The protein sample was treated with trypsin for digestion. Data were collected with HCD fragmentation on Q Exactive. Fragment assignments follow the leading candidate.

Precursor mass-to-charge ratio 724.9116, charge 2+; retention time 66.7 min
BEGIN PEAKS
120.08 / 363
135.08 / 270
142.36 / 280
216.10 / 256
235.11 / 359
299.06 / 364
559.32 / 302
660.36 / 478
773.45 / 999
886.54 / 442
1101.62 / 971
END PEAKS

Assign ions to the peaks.
mz,ion
120.08,imm F
216.10,int SQ
235.11,b2
559.32,y5
660.36,y6
773.45,y7
886.54,y8
1101.62,y10

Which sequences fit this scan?
SFISQLITSPVTR
Probability correct: 99%